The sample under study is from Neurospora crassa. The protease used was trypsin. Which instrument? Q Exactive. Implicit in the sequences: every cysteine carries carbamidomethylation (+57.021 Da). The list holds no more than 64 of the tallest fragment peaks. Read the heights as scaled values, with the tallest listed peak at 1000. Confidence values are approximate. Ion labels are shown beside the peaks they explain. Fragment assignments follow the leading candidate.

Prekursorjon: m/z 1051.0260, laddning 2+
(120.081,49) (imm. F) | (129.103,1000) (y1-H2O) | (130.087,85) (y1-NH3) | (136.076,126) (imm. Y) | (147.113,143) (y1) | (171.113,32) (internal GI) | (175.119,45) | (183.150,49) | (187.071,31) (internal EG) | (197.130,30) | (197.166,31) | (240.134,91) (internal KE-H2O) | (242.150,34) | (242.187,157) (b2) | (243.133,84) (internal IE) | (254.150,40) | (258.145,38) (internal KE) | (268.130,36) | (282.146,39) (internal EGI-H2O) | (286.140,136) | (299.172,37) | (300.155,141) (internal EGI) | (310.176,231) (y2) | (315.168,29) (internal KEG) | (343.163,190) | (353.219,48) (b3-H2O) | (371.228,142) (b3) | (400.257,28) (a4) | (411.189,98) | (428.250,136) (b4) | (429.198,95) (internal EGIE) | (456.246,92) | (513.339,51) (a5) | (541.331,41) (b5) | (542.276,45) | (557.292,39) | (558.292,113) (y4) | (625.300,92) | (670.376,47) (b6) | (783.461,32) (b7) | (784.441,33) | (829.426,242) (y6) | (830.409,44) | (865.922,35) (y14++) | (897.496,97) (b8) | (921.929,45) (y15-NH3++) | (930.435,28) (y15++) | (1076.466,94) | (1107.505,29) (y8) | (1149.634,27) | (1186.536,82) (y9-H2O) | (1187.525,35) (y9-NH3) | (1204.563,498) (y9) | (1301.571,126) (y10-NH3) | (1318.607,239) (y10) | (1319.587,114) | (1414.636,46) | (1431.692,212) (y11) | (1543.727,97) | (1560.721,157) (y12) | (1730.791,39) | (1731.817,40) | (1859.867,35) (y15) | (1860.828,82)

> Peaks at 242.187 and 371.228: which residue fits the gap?
The two peaks differ by 129.041; this matches glutamate (E), residue mass 129.043.

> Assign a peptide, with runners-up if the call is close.
IKEGIELNPYDRDTFYK - strong

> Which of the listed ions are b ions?
b2, b3, b4, b5, b6, b7 and b8.

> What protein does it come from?
12-oxophytodienoate reductase 1 (mig-3, Q7RWB4), residues 339 to 355.

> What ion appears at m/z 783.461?
The ion at m/z 783.461 is b7, corresponding to the first 7 residues (IKEGIEL), charge 1+.